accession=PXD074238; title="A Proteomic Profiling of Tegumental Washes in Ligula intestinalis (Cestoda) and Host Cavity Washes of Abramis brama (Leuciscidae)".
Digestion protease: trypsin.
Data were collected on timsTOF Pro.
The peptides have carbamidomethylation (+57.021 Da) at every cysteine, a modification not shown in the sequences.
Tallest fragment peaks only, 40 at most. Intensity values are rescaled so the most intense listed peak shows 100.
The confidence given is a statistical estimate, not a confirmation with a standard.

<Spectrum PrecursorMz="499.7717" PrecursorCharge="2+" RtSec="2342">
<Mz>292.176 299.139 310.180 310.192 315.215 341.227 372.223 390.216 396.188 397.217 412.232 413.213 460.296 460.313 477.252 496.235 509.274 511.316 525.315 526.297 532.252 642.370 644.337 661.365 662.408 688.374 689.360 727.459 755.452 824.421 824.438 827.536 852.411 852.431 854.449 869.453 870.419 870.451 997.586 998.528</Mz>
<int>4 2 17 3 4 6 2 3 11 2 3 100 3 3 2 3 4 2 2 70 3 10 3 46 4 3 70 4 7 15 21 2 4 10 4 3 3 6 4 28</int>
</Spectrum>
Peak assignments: 310.180 is y2 +YK, 413.213 is b3 +[Formyl]-RLD, 526.297 is b4 +L, 689.360 is b5 +Y, 852.431 is b6 +Y, 396.188 is b3-17, 509.274 is b4-17, 661.365 is a5, 998.528 is prec
Possible identities:
* [Formyl]-RLDLYYK - likely, 70%